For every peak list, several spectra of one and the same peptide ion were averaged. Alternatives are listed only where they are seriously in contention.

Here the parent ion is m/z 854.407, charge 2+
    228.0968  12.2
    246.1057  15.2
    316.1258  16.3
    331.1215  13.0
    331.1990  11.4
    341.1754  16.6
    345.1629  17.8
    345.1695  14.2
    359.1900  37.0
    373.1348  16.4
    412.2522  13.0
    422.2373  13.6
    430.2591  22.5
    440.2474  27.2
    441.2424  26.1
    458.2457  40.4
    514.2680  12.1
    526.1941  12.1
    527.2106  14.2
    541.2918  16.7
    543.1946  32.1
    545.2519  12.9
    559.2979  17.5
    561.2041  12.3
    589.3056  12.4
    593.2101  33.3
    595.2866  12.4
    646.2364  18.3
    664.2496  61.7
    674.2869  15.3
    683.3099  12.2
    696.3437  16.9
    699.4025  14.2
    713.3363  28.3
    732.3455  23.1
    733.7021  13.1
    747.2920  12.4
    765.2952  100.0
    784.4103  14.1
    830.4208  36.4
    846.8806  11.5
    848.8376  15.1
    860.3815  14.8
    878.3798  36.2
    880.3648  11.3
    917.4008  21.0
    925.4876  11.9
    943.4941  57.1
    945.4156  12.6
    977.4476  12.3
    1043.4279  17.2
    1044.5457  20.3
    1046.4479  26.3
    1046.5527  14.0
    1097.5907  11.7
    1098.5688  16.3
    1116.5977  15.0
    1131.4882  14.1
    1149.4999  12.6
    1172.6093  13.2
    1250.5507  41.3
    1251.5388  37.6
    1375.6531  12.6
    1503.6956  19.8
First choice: GSTLVTN(deam)GVITAGSDEW, very high, 99%
Chemical formula: C73H114N18O29
Bonds covered: 11 of 16
Fragment assignments: 228.10 b3-H2O | 246.11 b3 | 316.13 y2-H2O | 331.12 int AGSD | 331.20 a4 | 341.18 b4-H2O | 359.19 b4 | 430.26 a5 | 440.25 b5-H2O | 458.25 b5 | 541.29 b6-H2O | 559.30 b6 | 593.21 y5 | 646.24 y6-H2O | 664.25 y6 | 713.34 b8-H2O | 747.29 y7-H2O | 765.30 y7 | 830.42 b9 | 860.38 y8-H2O | 878.38 y8 | 925.49 b10-H2O | 943.49 b10 | 977.45 y9 | 1044.55 b11 | 1097.59 b12-H2O | 1098.57 b12-NH3 | 1131.49 y11-H2O | 1149.50 y11 | 1172.61 b13 | 1250.55 y12 | 1251.54 y12 iso1 | 1503.70 b16

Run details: The biological material was derived from Zea mays. Peptide fragmentation: CID.